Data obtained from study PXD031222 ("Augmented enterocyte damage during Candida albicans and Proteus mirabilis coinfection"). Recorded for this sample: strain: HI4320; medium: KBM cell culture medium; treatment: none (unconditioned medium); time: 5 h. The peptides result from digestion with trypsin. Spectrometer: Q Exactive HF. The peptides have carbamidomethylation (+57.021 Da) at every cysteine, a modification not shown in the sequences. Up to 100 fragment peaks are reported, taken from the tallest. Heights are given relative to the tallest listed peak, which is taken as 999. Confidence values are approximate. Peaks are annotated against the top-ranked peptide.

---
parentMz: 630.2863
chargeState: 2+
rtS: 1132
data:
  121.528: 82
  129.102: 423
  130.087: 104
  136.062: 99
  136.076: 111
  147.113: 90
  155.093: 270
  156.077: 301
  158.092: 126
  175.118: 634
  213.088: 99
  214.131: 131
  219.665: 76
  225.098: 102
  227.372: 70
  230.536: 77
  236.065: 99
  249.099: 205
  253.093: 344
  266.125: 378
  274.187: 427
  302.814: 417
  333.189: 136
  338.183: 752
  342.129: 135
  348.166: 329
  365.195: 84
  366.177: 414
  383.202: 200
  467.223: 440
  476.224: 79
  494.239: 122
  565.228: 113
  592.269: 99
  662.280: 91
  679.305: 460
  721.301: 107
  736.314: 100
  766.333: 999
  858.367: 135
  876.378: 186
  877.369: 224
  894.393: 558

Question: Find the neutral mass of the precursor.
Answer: The neutral mass is 1258.558 Da, from (m/z − 1.00728) × 2.

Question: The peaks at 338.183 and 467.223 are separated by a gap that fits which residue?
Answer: Taking the difference yields 129.040, in agreement with glutamate (E), residue mass 129.043.

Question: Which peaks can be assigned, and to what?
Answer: y1 +R = 175.118, y2 +Y = 338.183, y3 +E = 467.223, y5 +PD = 679.305, y6 +S = 766.333, y7 +Q = 894.393, b3 +LDH = 366.177, b4 +Q = 494.239, y1-NH3 = 158.092, y4-NH3 = 565.228, y5-NH3 = 662.280, y7-H2O = 876.378, y7-NH3 = 877.369, b3-H2O = 348.166, b4-H2O = 476.224, internal PD = 213.088, internal DH-CO = 225.098, internal DH = 253.093, internal HQ = 266.125, internal PDE = 342.129, immonium Y = 136.076

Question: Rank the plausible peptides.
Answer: LDHQSPDEYR
Conf.: almost certain